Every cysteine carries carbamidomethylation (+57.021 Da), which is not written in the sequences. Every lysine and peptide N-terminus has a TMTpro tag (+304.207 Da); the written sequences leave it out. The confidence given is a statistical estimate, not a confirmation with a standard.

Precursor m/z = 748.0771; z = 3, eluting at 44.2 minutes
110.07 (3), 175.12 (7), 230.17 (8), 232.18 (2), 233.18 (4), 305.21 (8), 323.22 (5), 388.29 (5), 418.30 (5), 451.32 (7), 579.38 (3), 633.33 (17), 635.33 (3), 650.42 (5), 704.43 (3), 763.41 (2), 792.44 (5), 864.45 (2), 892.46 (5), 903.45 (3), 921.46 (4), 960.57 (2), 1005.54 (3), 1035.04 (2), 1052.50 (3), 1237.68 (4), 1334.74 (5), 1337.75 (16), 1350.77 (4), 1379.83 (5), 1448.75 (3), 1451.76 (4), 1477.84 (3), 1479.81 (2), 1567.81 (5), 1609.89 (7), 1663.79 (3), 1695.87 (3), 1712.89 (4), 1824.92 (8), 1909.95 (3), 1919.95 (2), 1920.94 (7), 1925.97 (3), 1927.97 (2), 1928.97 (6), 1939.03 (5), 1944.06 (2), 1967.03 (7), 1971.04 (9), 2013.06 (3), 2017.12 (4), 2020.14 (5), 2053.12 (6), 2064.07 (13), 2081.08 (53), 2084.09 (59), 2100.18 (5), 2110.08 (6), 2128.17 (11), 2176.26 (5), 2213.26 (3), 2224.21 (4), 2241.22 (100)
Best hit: ISEEELGKN(deam)GSQSVR
Assignment confidence: more likely than not, 80%
Annotation: 175.12 is y1, 633.33 is y6, 1237.68 is y9, 1350.77 is y10, 1479.81 is y11, 1824.92 is y14, 418.30 is b1, 763.41 is b4, 892.46 is b5, 1005.54 is b6, 1609.89 is b9, 1477.84 is b8-17, 305.21 is whole tag

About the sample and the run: Material from Rattus norvegicus was analysed. Conditions of this sample: material: hippocampus; time: aged (70 weeks old at start); tmt mix: ethanol gavage and water gavage rats; fraction: 18. For digestion, trypsin was used. The instrument in this experiment was Q Exactive HF.